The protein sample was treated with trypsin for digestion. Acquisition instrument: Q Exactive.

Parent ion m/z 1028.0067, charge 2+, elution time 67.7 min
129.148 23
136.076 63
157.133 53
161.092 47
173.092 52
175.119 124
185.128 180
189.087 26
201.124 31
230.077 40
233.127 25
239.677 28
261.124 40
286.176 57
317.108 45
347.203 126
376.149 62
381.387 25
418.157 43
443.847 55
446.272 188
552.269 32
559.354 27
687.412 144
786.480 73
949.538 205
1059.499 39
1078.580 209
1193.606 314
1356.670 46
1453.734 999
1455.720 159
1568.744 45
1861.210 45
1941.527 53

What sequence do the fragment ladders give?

For precursor m/z 1028.0067 and charge 2+: neutral mass 2053.999 Da.

y ions read from the C-terminal end; the starting point is water plus a proton (19.018):
y1 175.119: +156.101 = R
y3 347.203: +172.084 = a gap that fits A + T (order open)
y4 446.272: +99.069 = V
y5 559.354: +113.082 = L/I
y6 687.412: +128.058 = Q
y7 786.480: +99.068 = V
y8 949.538: +163.058 = Y
y9 1078.580: +129.042 = E
y10 1193.606: +115.026 = D
y11 1356.670: +163.064 = Y
y12 1453.734: +97.064 = P
y13 1568.744: +115.010 = D
Subtract the last y ion from the whole peptide (MH+): 486.26 = an unread stretch

b series read N-terminus first; origin at a proton (1.007):
b2 185.128: +184.121 = a gap that fits A + L/I (order open)
b3 286.176: +101.048 = T

Joining the ladders at b 286.176 and y 1568.744: 201.09 = a gap that fits N + S (order open)

Partial sequence: [184.121 Da]T[201.09 Da]DPYDEYVQLV[172.084 Da]R. Mass does not tell L from I, so L stands for either.

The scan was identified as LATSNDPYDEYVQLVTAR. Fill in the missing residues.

- LA: calculated 184.121, observed 184.121
- SN: calculated 201.075, observed 201.09
- TA: calculated 172.085, observed 172.084
Its calculated mass is 2053.996 Da, and the precursor gives 2053.999.

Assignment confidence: 99%
Peaks accounted for: y12 (1453.734), y10 (1193.606), y9 (1078.580), y8 (949.538), y4 (446.272), b2 (185.128), y6 (687.412), y3 (347.203), y1 (175.119), y7 (786.480), imm(Y) (136.076), int(DPY) (376.149), b3 (286.176), a2 (157.133), int(AT) (173.092), int(TS-CO) (161.092), y11 (1356.670), int(SND) (317.108), y13 (1568.744), int(TSND) (418.157), int(PY) (261.124), int(ND) (230.077), int(VT) (201.124), y5 (559.354), int(TS) (189.087), int(PY-CO) (233.127)